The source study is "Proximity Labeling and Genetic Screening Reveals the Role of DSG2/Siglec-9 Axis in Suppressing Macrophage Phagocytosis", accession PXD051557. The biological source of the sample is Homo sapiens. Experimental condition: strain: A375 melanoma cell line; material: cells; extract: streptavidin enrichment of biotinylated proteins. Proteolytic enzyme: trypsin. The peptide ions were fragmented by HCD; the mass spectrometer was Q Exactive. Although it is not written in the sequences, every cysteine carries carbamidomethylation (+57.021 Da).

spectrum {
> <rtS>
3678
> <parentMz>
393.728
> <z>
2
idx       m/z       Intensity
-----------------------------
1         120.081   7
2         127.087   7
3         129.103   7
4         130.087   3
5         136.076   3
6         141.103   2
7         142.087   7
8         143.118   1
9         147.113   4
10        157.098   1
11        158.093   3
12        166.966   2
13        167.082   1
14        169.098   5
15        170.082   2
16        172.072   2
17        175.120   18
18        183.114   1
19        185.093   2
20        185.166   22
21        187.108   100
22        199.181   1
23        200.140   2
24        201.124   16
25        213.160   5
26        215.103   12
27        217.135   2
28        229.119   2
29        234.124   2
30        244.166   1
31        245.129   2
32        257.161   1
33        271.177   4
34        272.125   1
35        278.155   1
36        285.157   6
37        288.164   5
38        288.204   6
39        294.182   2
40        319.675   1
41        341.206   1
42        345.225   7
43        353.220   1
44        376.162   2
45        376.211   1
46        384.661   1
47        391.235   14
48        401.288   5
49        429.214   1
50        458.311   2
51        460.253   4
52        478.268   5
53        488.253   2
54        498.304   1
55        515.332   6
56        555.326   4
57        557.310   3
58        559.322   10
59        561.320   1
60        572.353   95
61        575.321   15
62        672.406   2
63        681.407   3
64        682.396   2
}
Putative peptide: DVGNLLR
Confidence: 98%
Chemical formula: C33H59N11O11
Calculated mass: 785.4396 Da
Intensity explained: 58%
Bonds covered: 5 of 6
Protein: Structural maintenance of chromosomes protein 4 (SMC4, Q9NTJ3)
Protein positions: 208-214
Precursor neutral mass: 785.441 Da
Order taken from the database: D1-V2
Peak assignments: internal VG-CO at 129.103, internal VG at 157.098, y1-NH3 at 158.093, internal GN at 172.072, y1 at 175.120, a2 at 187.108, b2 at 215.103, y2-NH3 at 271.177, b3 at 272.125, internal GNL at 285.157, y2 at 288.204, y3 at 401.288, y4-NH3 at 498.304, y4 at 515.332, y5-NH3 at 555.326, y5 at 572.353